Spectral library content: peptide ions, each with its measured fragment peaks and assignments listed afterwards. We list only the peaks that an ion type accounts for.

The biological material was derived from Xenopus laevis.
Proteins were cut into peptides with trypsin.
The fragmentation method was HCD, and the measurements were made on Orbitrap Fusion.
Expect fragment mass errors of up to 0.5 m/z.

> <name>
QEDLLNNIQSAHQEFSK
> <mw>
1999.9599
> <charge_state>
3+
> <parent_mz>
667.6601
m/z Height assignment
129.06 61 y1-H2O
147.03 44 y1
234.15 45 y2
258.14 32 b2
381.34 30 y3
468.18 31 b4-H2O or y12+++
638.24 35 y5
661.76 60 p-H2O+++
701.85 82 y12++
758.59 58 y13++
775.34 42 y6
809.32 62 b7-H2O
846.32 42 y7
933.43 100 y8
934.49 38 y8 13C
1061.49 70 y9
1062.50 37 y9 13C
Est. probability: 99%

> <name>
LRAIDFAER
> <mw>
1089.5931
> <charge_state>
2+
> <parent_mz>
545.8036
m/z Height assignment
175.05 96 y1
253.06 42 b2-NH3
270.12 19 b2
287.15 17 y2-NH3
324.17 15 b3-NH3
375.28 12 y3
489.32 23 y8++
522.23 100 y4
523.18 40 y4 13C
536.90 77 p-H2O++
569.31 78 b5
637.32 25 y5
716.33 14 b6
787.33 23 b7
821.29 53 y7
822.32 29 y7 13C
916.44 47 b8
917.39 24 b8 13C
Est. probability: 99%

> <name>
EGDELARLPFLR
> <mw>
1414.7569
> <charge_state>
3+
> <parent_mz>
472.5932
m/z Height assignment
169.06 22 b2-H2O
175.06 35 y1
266.68 22 y4++
283.98 28 b3-H2O
323.17 8 y5++
435.17 19 y3
436.77 100 y7++
493.33 86 y8++
532.36 67 y4
533.22 16 y4 13C
548.89 45 y9-H2O++
557.71 26 y9++
615.48 27 y10++
628.29 7 y5-NH3
643.88 23 y11++
645.06 36 y5
Est. probability: 99%

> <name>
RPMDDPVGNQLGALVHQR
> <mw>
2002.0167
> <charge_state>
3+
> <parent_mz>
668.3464
m/z Height assignment
129.09 68 a1
175.09 13 y1
226.12 12 a2
303.00 11 y2
356.50 19 b6++
431.15 13 y12+++
440.18 29 y3
447.21 13 y8++
491.58 11 b9++
500.26 15 b4
539.16 22 y4
555.73 34 b10++
615.17 49 b5
652.26 20 y5
712.13 16 b6
723.39 22 y6
780.29 100 y7
781.37 33 y7 13C
783.24 20 a7
811.23 38 b7
812.20 21 b7 13C
868.25 23 b8
869.15 13 b8 13C
893.43 34 y8
894.47 22 y8 13C
982.36 16 b9
1110.41 17 b10
Est. probability: 99%

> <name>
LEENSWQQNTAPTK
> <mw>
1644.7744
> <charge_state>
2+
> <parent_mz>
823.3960
m/z Height assignment
129.06 61 y1-H2O
147.07 21 y1
215.15 66 a2
243.24 45 b2
327.10 23 y3-H2O
345.15 100 y3
372.05 33 b3
528.17 24 y9-H2O++
556.21 24 b5-NH3
631.27 25 y6
759.25 73 y7 or b6
814.52 38 p-H2O++
887.30 73 y8 or b7
1073.45 58 y9
1074.59 36 y9 13C
1160.54 33 y10
1274.47 28 y11
Est. probability: 99%